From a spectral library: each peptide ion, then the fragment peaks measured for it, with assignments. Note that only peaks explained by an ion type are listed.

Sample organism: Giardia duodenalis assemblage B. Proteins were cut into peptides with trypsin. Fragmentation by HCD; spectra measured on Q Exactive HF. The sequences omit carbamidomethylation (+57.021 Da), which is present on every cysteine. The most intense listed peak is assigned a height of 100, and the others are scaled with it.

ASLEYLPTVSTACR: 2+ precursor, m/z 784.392
133.043;4.3 <imm. C(cam)>
136.075;8.7 <imm. Y>
173.129;3.5 <int(SL-CO)>
175.119;8.7 <y1>
183.113;3.2 <int(SL-H2O)>
201.122;6.3 <int(SL)>
215.138;11.1 <int(LE-CO)>
243.135;5.7 <int(LE)>
254.149;11.1 <b3-H2O>
277.155;3.2 <int(YL)>
293.113;3.6 <int(EY)>
383.192;3.6 <b4-H2O>
401.203;6.6 <b4>
536.273;4.0 <a5>
546.255;5.0 <b5-H2O>
564.267;5.2 <b5>
594.270;6.9 <y5>
659.341;4.0 <b6-H2O>
891.434;100.0 <y8>
1004.519;16.9 <y9>
1167.583;13.4 <y10>
1296.620;3.5 <y11>
Estimated confidence: 0.99

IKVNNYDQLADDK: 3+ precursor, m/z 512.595
129.102;50.0 <y1-H2O>
130.086;13.3 <y1-NH3>
136.076;100.0 <imm. Y>
147.113;19.7 <y1>
262.140;22.8 <y2>
377.166;9.0 <y3>
448.203;23.0 <y4>
561.288;12.4 <y5>
672.321;6.5 <y6-NH3>
804.369;6.6 <y7>
Estimated confidence: 0.99

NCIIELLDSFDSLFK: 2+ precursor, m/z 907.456
129.102;9.9 <y1-H2O>
130.086;4.6 <y1-NH3>
133.044;3.3 <imm. C(cam)>
147.113;11.2 <y1>
173.129;3.8 <int(SL-CO)>
199.180;6.3 <int(II-CO)>
201.124;6.5 <int(SL)>
215.140;5.5 <int(IE-CO)>
227.175;5.5 <int(II)>
243.133;6.0 <int(IE)>
246.127;5.8 <int(CI-CO)>
247.087;9.8 <a2>
258.055;5.2 <b2-NH3>
274.124;5.5 <int(CI)>
275.081;100.0 <b2>
294.183;13.6 <y2>
356.220;6.0 <int(IIE)>
371.138;6.3 <b3-NH3>
388.164;69.7 <b3>
407.266;4.0 <y3>
494.299;21.4 <y4>
501.247;8.8 <b4>
609.325;9.0 <y5>
613.265;3.5 <b5-NH3>
630.290;9.7 <b5>
743.374;4.5 <b6>
843.423;15.1 <y7>
958.452;27.1 <y8>
1071.541;28.6 <y9>
1184.615;18.5 <y10>
1295.635;5.7 <y11-H2O>
1313.665;23.2 <y11>
1426.753;31.8 <y12>
1539.828;10.0 <y13>
Estimated confidence: 0.99

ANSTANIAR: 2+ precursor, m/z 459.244
74.061;14.7 <imm. T>
86.097;100.0 <imm. L/I>
87.056;16.3 <imm. N>
112.087;11.2 <imm. R-NH3>
158.092;24.3 <a2>
169.061;31.8 <b2-NH3>
175.119;64.8 <y1>
186.087;52.1 <b2>
246.156;22.8 <y2>
359.240;12.8 <y3>
450.244;10.2 <precursor-H2O++>
450.727;17.0 <precursor-NH3++>
473.286;31.8 <y4>
544.321;64.9 <y5>
645.366;39.7 <y6>
Estimated confidence: 0.99

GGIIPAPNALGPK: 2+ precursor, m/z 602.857
84.081;1.4 <imm. K-NH3>
86.097;100.0 <imm. L/I>
129.103;3.3 <y1-H2O>
147.113;2.0 <y1>
200.139;6.4 <a3>
228.134;42.3 <b3>
283.140;2.7 <int(APN)>
301.188;2.5 <y3>
313.223;6.5 <a4>
341.219;3.2 <b4>
348.705;3.9 <y7++>
396.224;1.8 <int(PNAL)>
414.269;2.0 <y4>
432.750;7.6 <y9++>
451.229;2.6 <int(PAPNA)>
485.310;2.7 <y5>
564.313;4.0 <int(PAPNAL)>
696.402;20.7 <y7>
767.433;4.0 <y8>
864.492;51.6 <y9>
Estimated confidence: 0.99